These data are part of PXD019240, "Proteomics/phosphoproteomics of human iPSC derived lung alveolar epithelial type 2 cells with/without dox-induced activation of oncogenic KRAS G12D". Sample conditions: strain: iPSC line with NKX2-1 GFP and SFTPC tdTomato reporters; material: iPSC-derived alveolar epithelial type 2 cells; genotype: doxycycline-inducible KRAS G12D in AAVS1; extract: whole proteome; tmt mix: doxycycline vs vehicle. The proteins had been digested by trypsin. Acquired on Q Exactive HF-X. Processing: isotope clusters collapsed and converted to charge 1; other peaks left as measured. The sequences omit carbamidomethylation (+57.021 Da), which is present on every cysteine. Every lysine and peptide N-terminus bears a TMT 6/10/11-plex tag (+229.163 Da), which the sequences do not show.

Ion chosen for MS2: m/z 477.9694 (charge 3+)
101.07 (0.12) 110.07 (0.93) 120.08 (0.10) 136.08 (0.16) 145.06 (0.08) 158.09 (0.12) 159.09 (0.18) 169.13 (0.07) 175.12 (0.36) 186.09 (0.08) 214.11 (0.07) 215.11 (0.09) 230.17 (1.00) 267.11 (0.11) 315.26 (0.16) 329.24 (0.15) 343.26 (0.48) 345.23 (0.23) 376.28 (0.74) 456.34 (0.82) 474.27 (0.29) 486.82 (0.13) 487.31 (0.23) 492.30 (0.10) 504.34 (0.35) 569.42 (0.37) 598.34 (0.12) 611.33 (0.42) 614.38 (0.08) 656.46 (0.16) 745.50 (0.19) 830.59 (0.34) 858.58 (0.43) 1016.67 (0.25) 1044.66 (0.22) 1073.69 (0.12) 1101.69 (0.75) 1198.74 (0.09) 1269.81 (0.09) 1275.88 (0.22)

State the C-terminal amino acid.
Lysine, symbol K.

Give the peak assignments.
y1 +K 376.28, y2 +Q 504.34, b1 +I 343.26, b2 +L 456.34, b3 +I 569.42, b4 +S 656.46, y2-NH3 487.31, y3-H2O 614.38, a1 315.26, imm Q 101.07, whole tag 230.17

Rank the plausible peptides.
ILISSGQQK, probability 99%

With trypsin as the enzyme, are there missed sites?
Zero missed sites.

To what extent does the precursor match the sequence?
The theoretical m/z is 477.9694, which gives an error of +0.1 ppm.